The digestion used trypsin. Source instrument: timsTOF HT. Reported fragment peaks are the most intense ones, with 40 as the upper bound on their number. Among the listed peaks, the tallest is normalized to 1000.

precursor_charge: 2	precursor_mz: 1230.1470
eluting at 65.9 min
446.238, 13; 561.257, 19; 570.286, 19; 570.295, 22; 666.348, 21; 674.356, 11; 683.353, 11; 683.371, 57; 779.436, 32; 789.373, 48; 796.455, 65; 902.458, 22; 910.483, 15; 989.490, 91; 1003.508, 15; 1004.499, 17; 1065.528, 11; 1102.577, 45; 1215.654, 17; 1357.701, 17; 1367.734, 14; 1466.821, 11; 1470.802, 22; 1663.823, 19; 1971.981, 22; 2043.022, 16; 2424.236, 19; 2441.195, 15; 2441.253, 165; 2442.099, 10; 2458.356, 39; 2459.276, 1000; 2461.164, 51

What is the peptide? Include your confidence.
LNVNELINGNYLISLDLDNGQK
Confidence: 0.99

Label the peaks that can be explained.
y4 446.238; y5 561.257; b5 570.286; b6-NH3 666.348; b6 683.371; b7-NH3 779.436; y7 789.373; b7 796.455; y8 902.458; y9 989.490; y10 1102.577; y11 1215.654; b12 1357.701; b13 1470.802; y15 1663.823; precursor 2459.276

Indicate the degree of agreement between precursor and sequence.
m/z (calc) = 1230.1425; error = +3.7 ppm.